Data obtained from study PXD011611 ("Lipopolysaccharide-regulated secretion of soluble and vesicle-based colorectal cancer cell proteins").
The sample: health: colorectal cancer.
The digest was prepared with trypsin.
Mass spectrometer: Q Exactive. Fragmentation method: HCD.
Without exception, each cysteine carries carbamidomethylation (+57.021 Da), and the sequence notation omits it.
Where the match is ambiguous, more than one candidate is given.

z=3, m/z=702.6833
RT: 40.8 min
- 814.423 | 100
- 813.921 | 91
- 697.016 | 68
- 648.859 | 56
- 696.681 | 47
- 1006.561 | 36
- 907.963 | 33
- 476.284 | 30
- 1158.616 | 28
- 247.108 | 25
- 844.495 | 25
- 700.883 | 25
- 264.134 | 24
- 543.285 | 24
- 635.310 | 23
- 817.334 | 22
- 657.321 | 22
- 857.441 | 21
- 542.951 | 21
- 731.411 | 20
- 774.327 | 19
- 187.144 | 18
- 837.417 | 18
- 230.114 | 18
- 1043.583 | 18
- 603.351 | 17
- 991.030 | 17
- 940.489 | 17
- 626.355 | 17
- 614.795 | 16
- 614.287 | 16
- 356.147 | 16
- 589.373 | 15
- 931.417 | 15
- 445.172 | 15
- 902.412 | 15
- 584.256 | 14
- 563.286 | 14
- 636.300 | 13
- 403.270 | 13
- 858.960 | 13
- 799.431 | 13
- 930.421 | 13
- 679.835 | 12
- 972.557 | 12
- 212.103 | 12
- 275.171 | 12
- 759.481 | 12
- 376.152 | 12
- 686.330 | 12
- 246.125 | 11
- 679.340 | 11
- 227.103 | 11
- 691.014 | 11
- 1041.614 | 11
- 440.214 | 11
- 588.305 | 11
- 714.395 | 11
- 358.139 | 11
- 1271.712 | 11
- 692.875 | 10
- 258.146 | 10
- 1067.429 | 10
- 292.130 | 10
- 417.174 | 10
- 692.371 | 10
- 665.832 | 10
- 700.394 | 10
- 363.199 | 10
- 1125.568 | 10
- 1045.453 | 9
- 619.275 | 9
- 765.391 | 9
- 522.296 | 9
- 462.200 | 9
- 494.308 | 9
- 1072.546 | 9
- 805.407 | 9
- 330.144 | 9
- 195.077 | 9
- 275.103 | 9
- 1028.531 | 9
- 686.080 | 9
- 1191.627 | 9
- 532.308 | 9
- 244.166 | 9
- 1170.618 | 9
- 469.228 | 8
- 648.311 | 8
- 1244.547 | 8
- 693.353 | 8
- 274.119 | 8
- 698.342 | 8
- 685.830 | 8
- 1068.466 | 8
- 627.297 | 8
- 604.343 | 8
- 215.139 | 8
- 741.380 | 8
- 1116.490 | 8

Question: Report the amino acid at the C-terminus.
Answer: K, lysine.

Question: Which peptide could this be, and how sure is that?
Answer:
- QYTSPEEIDAQLQAEKQK	0.99

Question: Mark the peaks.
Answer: y2-17 = 258.146, a2 = 264.134, b2-18 = 274.119, b2-17 = 275.103, y2 = 275.171, b2 = 292.130, internal PEE = 356.147, b3-17 = 376.152, y3 = 403.270, b4-18 = 462.200, internal PEEI = 469.228, y9^2 = 522.296, y4 = 532.308, internal PEEID = 584.256, y5 = 603.351, y12-17^2 = 692.371, y12-17^2 isotope = 692.875, precursor-18^3 = 696.681, precursor-17^3 = 697.016, y12^2 = 700.883, y6 = 731.411, y13^2 = 765.391, y14-17^2 = 805.407, y14^2 = 813.921, y14^2 isotope = 814.423, b7-18 = 817.334, y7 = 844.495, y15^2 = 857.441, y16^2 = 907.963, b8-18 = 930.421, b8-17 = 931.417, y8 = 972.557, y9 = 1043.583, b9-18 = 1045.453, b10-18 = 1116.490, y10 = 1158.616, b11-18 = 1244.547, y11 = 1271.712

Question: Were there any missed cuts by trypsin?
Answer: 1, located after K16.